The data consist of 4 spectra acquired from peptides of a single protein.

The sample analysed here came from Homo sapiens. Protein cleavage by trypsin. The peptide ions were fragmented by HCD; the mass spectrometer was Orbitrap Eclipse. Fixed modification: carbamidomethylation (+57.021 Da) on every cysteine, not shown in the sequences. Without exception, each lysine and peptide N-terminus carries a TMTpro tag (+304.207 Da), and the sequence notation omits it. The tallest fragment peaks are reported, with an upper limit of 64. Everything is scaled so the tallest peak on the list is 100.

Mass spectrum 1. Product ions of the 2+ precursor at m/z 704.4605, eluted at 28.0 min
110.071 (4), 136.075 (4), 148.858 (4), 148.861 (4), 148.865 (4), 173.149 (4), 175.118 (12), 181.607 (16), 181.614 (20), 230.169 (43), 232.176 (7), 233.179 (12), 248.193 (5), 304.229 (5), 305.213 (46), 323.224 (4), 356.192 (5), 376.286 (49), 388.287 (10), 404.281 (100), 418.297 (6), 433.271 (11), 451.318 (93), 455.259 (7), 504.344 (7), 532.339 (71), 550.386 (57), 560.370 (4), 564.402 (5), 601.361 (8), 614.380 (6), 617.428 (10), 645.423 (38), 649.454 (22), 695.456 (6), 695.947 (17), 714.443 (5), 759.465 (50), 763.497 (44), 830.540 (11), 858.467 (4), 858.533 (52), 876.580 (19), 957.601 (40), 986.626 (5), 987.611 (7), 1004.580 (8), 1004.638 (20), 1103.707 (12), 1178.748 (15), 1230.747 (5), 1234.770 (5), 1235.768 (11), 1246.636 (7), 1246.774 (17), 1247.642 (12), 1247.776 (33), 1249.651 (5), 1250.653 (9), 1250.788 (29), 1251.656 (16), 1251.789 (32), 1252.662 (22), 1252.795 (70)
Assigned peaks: 404.28 b1; 451.32 y1; 532.34 b2; 550.39 y2; 858.53 b5; 759.47 b4; 376.29 a1; 305.21 intact tag; 763.50 y4; 957.60 b6; 645.42 b3; 649.45 y3; 1004.64 y6; 876.58 y5; 695.95 parent-NH3²⁺; 830.54 a5; 617.43 a3; 504.34 a2; 455.26 int. QINV; 987.61 y6-NH3; 695.46 parent-H2O²⁺; 356.19 int. QIN
Peptide call: VQINVVK
Confidence in the match: near certain, 99%

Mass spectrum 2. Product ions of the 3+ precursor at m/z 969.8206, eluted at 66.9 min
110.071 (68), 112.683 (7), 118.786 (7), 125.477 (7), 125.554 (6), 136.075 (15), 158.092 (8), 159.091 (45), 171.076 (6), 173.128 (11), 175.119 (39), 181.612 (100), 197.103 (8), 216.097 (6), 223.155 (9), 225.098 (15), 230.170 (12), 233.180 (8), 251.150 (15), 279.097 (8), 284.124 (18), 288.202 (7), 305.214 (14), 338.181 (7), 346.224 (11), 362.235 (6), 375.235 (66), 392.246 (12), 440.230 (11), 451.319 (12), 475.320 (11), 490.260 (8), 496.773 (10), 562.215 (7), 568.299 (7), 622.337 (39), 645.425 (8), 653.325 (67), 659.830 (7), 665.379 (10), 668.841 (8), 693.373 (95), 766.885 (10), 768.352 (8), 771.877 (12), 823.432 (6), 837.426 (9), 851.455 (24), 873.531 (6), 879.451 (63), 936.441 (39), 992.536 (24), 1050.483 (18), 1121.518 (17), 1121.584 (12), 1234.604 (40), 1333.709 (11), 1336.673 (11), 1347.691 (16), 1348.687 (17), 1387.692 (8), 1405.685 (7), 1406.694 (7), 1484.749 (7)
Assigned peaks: 693.37 b4; 110.07 immonium H; 653.33 y5; 375.24 y3; 879.45 b5; 159.09 immonium W; 1234.60 y11; 936.44 y8; 175.12 y1; 622.34 b3; 992.54 b6; 851.46 a5; 284.12 int. PAD; 1050.48 y9; 1348.69 y12 M+1; 1121.52 y10; 1347.69 y12; 251.15 int. HL; 225.10 int. SH; 136.08 immonium Y; 305.21 intact tag; 771.88 b11-H2O²⁺; 392.25 b1; 1121.58 b7; 1336.67 b9; 665.38 a4; 223.16 int. HL-CO; 837.43 b12²⁺; 197.10 int. SH-CO; 279.10 int. DY; 490.26 y4; 158.09 y1-NH3; 768.35 y6; 562.22 int. PADYD; 1406.69 b10-H2O M+1; 1484.75 y13; 288.20 y2; 338.18 int. SHL; 1405.69 b10-H2O; 216.10 int. NT
Peptide call: STEAWIENTSHLLANPADYDSLR
Confidence in the match: near certain, 99%

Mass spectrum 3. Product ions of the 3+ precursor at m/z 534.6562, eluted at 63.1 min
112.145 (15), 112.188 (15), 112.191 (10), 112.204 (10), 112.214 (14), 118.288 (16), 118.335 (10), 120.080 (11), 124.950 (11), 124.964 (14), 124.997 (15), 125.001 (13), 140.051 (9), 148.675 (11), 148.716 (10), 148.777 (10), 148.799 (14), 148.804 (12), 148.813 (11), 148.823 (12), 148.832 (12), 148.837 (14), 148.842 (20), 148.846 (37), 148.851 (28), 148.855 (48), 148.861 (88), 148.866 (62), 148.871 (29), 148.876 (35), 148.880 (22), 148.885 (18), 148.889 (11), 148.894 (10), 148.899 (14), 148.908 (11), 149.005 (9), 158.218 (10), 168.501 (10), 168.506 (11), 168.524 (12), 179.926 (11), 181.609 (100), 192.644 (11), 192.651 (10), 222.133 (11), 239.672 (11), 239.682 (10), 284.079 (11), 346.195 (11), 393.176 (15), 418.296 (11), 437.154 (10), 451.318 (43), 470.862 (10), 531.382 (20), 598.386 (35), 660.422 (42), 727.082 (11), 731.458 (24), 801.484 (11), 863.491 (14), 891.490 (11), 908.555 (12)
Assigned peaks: 451.32 y1; 660.42 b3; 598.39 y2; 731.46 b4; 531.38 b2; 863.49 a5; 418.30 b1; 120.08 immonium F; 801.48 parent²⁺; 891.49 b5
Peptide call: LLEACIFK
Confidence in the match: near certain, 99%

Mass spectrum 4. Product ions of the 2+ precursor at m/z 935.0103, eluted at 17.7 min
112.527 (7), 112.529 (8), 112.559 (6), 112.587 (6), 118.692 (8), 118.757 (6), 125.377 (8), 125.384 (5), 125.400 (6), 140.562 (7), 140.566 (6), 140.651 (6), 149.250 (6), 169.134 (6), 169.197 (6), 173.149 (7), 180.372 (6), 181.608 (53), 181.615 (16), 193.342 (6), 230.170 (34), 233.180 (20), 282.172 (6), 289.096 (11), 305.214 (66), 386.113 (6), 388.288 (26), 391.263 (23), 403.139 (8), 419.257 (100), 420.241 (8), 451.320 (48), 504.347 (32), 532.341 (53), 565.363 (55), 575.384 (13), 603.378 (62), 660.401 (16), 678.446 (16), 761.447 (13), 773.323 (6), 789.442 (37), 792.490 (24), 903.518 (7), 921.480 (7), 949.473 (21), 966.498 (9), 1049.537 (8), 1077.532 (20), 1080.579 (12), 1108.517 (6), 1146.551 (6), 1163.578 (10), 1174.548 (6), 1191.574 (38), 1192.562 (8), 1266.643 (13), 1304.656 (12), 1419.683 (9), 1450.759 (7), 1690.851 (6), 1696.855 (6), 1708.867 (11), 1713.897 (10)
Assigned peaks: 419.26 b1; 305.21 intact tag; 603.38 b3; 565.36 y2; 532.34 b2; 451.32 y1; 1191.57 b8; 789.44 b5; 504.35 a2; 792.49 y4; 391.26 a1; 949.47 b6; 1077.53 b7; 660.40 b4; 678.45 y3; 1266.64 y8; 761.45 a5; 575.38 a3; 1304.66 b9; 1080.58 y6; 289.10 int. CQ; 1163.58 a8; 1049.54 a7; 403.14 int. CQN; 903.52 y5-NH3; 921.48 a6; 1450.76 y10; 1174.55 b8-NH3
Peptide call: NLAGECQNINK
Confidence in the match: near certain, 99%

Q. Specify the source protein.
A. Nesprin-2 (SYNE2, Q8WXH0).